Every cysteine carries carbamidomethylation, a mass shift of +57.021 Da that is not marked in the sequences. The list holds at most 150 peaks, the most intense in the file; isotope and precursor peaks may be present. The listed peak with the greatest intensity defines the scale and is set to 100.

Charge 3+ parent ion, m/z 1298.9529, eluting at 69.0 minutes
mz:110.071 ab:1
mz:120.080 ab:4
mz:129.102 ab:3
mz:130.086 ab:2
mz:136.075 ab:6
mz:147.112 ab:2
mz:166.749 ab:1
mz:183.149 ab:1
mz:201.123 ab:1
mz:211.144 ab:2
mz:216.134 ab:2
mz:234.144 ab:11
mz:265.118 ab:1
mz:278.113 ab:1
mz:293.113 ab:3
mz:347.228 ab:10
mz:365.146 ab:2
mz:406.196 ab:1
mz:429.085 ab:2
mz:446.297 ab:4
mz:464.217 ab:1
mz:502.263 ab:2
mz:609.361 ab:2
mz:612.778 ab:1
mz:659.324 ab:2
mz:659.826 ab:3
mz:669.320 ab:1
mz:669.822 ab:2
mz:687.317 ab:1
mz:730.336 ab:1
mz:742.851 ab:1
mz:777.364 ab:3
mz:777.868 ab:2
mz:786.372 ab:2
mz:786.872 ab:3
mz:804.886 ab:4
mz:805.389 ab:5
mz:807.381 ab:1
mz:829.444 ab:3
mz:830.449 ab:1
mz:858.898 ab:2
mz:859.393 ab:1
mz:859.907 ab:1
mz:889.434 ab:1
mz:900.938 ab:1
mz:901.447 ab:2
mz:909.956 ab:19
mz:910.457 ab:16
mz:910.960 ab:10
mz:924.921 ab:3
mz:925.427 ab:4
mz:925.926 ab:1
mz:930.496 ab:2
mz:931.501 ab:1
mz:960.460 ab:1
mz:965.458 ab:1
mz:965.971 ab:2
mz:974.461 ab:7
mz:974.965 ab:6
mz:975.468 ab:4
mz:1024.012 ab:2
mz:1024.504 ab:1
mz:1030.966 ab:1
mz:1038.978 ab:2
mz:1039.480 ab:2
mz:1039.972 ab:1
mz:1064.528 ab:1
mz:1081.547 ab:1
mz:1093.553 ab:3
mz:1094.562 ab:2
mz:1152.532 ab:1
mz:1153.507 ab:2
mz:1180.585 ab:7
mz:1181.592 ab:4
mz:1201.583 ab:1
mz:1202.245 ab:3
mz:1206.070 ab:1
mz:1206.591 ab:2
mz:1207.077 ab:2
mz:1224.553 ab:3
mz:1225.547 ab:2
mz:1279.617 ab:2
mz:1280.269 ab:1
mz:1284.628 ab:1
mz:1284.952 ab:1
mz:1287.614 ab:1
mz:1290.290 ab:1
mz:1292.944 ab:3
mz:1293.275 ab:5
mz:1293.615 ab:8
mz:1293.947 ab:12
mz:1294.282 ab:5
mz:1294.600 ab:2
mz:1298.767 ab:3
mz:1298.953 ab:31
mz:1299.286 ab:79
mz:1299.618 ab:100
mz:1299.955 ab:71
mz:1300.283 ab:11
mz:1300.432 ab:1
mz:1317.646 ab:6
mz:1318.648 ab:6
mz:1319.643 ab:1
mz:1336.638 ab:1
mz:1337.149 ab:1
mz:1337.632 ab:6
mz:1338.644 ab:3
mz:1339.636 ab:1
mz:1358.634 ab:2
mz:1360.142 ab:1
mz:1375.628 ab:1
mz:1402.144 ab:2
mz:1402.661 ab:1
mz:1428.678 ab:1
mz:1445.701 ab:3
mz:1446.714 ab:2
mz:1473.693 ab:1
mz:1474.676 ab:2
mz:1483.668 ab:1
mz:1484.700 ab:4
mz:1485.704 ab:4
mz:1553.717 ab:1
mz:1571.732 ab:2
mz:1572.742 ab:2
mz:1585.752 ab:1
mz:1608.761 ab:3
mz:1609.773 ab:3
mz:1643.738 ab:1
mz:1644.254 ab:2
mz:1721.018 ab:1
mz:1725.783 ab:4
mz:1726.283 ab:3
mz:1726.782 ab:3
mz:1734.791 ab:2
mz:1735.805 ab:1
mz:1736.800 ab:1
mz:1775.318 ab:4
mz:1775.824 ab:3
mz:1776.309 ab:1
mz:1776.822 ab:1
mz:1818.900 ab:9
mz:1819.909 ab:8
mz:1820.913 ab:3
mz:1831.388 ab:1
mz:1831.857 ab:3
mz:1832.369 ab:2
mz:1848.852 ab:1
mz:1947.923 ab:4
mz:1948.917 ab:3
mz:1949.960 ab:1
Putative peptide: YEISPDREYALFSYNVEPIYQHSYTGYYVLSK
Estimated probability: 99%
Monoisotopic mass: 3893.8465 Da | Share of listed intensity explained: 86% | Bond coverage: 23 of 31 | Neutral mass: 3893.837 Da | Residues the ladder does not order: Y1-E2, S4-Y9, P18-I19, G26-Y27
Labelled peaks:
147.11,y1
234.14,y2
347.23,y3
446.30,y4
609.36,y5
829.44,y7
930.50,y8
1093.55,y9
1180.59,y10
1317.65,y11
659.32,y11^2+
1445.70,y12
1608.76,y13
804.89,y13^2+
1818.90,y15
909.96,y15^2+
1024.01,y17^2+
1206.07,y20^2+
1279.62,y21^2+
1201.58,y30^3+
293.11,b2
406.20,b3
1153.51,b9
1224.55,b10
612.78,b10^2+
1337.63,b11
669.32,b11^2+
1484.70,b12
742.85,b12^2+
1571.73,b13
786.37,b13^2+
1734.79,b14
1848.85,b15
924.92,b15^2+
1947.92,b16
974.46,b16^2+
1038.98,b17^2+
1643.74,b27^2+
129.10,y1-18
130.09,y1-17
216.13,y2-18
1428.68,y12-17
901.45,y15-17^2+
965.97,y16-17^2+
1553.72,b13-18
777.36,b13-18^2+
858.90,b14-18^2+
965.46,b16-18^2+
1474.68,b24-17^2+
265.12,a2
1292.94,parent-18^3+
1298.95,parent^3+
183.15,int PI-28
201.12,int IS
211.14,int PI
278.11,int YN
365.15,int SYN
502.26,int PIYQ
110.07,Imm-H
120.08,Imm-F
136.08,Imm-Y
659.83,y11^2+ isotope
777.87,b13-18^2+ isotope
786.87,b13^2+ isotope
805.39,y13^2+ isotope
830.45,y7 isotope
859.39,b14-18^2+ isotope
910.46,y15^2+ isotope
910.96,y15^2+ 2nd isotope
925.43,b15^2+ isotope
925.93,b15^2+ 2nd isotope
931.50,y8 isotope
974.97,b16^2+ isotope
975.47,b16^2+ 2nd isotope
1039.48,b17^2+ isotope
1094.56,y9 isotope
1181.59,y10 isotope
1225.55,b10 isotope
1293.28,parent-18^3+ isotope
1293.62,parent-18^3+ 2nd isotope
1293.95,parent-18^3+ 3rd isotope
1299.29,parent^3+ isotope
1299.62,parent^3+ 2nd isotope
1299.96,parent^3+ 3rd isotope
1318.65,y11 isotope
1319.64,y11 2nd isotope
1338.64,b11 isotope
1339.64,b11 2nd isotope
1446.71,y12 isotope
1485.70,b12 isotope
1572.74,b13 isotope
1609.77,y13 isotope
1735.81,b14 isotope
1736.80,b14 2nd isotope
1819.91,y15 isotope
1820.91,y15 2nd isotope
1948.92,b16 isotope

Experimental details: Sampled organism(s): Homo sapiens. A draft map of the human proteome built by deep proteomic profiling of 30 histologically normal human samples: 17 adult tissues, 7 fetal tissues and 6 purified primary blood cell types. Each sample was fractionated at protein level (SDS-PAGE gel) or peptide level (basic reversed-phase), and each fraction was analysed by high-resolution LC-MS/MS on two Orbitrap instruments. Sample conditions: clinical group: histologically normal; time: fetal; material: brain; extract: SDS-PAGE gel protein fractionation; method: gel fractionation, LTQ Orbitrap Velos; fraction: 08. The protease here was trypsin. Spectra were acquired by HCD fragmentation.